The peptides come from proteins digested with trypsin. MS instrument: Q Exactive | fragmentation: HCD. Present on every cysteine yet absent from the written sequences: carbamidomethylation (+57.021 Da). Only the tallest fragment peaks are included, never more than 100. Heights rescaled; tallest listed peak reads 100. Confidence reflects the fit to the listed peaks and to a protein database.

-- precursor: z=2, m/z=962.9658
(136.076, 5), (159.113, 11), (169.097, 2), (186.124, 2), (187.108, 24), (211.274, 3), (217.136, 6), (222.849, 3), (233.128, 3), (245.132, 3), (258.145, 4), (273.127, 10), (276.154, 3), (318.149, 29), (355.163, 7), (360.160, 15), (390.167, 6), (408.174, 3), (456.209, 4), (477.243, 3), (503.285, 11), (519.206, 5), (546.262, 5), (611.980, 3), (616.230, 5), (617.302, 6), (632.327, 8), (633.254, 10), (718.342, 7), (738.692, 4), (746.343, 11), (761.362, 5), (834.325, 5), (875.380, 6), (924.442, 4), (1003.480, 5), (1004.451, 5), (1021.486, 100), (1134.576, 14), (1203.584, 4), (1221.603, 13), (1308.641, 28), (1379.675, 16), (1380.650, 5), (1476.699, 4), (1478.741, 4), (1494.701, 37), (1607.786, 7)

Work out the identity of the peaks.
{"imm(Y)": 136.076, "a2": 159.113, "b2-H2O": 169.097, "b2": 187.108, "int. MI-CO": 217.136, "int. MI": 245.132, "y2-H2O": 258.145, "y2": 276.154, "b3": 318.149, "int. MID": 360.160, "int. PYE": 390.167, "y4": 503.285, "b5": 546.262, "b6": 617.302, "y5": 632.327, "int. PYEEN": 633.254, "int. PYEENI": 746.343, "y7": 924.442, "y8-H2O": 1003.480, "y8": 1021.486, "y9": 1134.576, "y10-H2O": 1203.584, "y10": 1221.603, "y11": 1308.641, "y12": 1379.675, "y13-H2O": 1476.699, "y13": 1494.701, "y14": 1607.786}

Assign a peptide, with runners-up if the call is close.
SVMIDASSLPYEENIEK (99%)

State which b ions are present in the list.
b2, b3, b5 and b6.